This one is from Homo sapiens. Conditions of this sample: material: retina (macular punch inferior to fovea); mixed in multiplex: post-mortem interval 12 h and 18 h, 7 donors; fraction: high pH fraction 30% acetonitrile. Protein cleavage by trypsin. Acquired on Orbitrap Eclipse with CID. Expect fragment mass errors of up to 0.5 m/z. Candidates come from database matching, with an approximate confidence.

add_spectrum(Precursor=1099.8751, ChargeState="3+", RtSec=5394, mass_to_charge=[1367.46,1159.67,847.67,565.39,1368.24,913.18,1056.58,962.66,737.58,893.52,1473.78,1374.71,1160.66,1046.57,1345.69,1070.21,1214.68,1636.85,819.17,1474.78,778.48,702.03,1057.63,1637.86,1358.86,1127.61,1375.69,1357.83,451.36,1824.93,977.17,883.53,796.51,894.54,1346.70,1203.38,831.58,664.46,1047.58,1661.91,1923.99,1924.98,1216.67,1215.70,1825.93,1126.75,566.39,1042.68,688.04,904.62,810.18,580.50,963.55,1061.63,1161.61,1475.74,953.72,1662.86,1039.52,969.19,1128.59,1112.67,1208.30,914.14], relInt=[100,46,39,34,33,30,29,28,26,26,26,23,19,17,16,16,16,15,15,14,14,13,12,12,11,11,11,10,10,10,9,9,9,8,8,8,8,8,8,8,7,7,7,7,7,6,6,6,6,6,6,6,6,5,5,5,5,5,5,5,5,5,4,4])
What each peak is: 451.36: y1 | 565.39: y2 | 664.46: y3 | 778.48: y4 | 893.52: y5 | 1056.58: y6 | 1127.61: y7 | 1214.68: y8 | 1374.71: y9 | 688.04: y9(2+) | 1661.91: y12 | 831.58: y12(2+) | 977.17: y15(2+) | 1070.21: y17(2+) | 1126.75: y18(2+) | 1208.30: y19(2+) | 796.51: b4 | 883.53: b5 | 1046.57: b6 | 1159.67: b7 | 1216.67: b8 | 1345.69: b9 | 702.03: b10(2+) | 1636.85: b12 | 819.17: b12(2+) | 847.67: b13(2+) | 1923.99: b15 | 962.66: b15(2+) | 1042.68: b16(2+) | 1203.38: b19(2+) | 1367.46: b22(2+) | 1039.52: y6-17 | 810.18: b12-18(2+) | 953.72: b15-18(2+) | 1112.67: b18-18(2+) | 737.58: y10(2+) or b11(2+) | 913.18: y13(2+) or b14(2+) | 1473.78: y10 or b11 | 1824.93: y13 or b14 | 566.39: y2 M+1 | 894.54: y5 M+1 | 1047.58: b6 M+1 | 1057.63: y6 M+1 | 1128.59: y7 M+1 | 1160.66: b7 M+1 | 1215.70: y8 M+1 | 1346.70: b9 M+1 | 1375.69: y9 M+1 | 1637.86: b12 M+1 | 1662.86: y12 M+1 | 1924.98: b15 M+1
Peptide matches:
#1 (tmtpro)-YTNLSYIGEGAYGMVC(cam)SAYDNVNK(tmtpro), 99%
Mods: a TMTpro tag on the N-terminus, carbamidomethylation on C16 and a TMTpro tag on K24
Monoisotopic mass: 3296.5979 Da
Precursor error: +1.7 ppm
Share of listed intensity explained: 87%
Backbone bonds with an ion: 18 of 23
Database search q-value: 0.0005
Taxon: Homo sapiens
Observed mass: 3296.603 Da
Stretches of unproven order: Y1-L4, A11-Y12, M14-V15